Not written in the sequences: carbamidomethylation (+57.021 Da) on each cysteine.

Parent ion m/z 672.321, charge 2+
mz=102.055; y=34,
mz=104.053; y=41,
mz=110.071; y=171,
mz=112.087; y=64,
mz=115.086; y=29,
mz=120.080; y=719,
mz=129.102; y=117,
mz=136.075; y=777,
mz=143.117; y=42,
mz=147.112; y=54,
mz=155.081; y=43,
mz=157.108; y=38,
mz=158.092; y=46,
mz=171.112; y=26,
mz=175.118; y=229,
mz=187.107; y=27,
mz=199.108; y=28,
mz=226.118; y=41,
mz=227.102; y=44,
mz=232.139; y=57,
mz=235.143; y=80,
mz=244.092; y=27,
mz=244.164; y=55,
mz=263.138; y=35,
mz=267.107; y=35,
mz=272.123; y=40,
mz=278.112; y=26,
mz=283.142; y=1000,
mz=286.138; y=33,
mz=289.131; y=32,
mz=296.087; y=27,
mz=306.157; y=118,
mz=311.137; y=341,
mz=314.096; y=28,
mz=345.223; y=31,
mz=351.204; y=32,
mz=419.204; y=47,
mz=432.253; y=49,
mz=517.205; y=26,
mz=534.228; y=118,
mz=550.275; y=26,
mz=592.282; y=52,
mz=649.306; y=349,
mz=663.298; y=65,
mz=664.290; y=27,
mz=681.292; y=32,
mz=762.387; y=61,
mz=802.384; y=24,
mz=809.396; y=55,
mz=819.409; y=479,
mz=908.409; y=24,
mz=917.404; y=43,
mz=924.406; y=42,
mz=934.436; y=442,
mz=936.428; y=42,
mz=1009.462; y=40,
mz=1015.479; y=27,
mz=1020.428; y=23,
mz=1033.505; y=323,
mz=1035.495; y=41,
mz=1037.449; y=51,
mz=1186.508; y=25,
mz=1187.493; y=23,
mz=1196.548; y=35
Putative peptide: FYVDGLGCSLGR 0.99
Modifications: only the fixed ones | Calculated mass: 1342.6340 Da | Share of listed intensity explained: 75% | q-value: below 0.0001 | Protein match: Putative Glyoxalase (NITMOv2_4632, A0A0K2GJ78) | Position in protein: 21-32 | Protein's organism: Nitrospira moscoviensis | Neutral mass: 1342.627 Da
Matched peaks: 175.118 is y1, 232.139 is y2, 345.223 is y3, 432.253 is y4, 592.282 is y5, 649.306 is y6, 762.387 is y7, 819.409 is y8, 934.436 is y9, 1033.505 is y10, 311.137 is b2, 157.108 is y1-H2O, 158.092 is y1-NH3, 802.384 is y8-NH3, 917.404 is y9-NH3, 283.142 is a2, 143.117 is int(GL-CO), 171.112 is int(GL), 235.143 is int(YV-CO), 263.138 is int(YV), 272.123 is int(VDG), 286.138 is int(DGL), 112.087 is immonium R-NH3, 120.080 is immonium F, 136.075 is immonium Y
Probable second peptide in the scan: RFDDFLNEMR, charge 2, m/z 671.81; its peaks: 306.157 is y2, 419.204 is b3, 534.228 is b4, 681.292 is b5, 809.396 is y6, 1186.508 is y9

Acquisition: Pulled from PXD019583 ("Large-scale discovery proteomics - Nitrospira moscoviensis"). Species: Nitrospira moscoviensis. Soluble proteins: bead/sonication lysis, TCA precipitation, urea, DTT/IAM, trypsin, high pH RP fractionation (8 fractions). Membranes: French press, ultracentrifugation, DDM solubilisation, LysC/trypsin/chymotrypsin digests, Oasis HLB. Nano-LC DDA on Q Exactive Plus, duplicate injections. Sample details: run type: fraction series; strain: M-1; genome: NZ_CP011801.1; material: cells; medium: NOB mineral salts medium with nitrite; setting: membrane bioreactor, steady state; extract: soluble protein fraction, high pH reversed-phase fractionated; fraction: high pH fraction 6. The digestion used trypsin.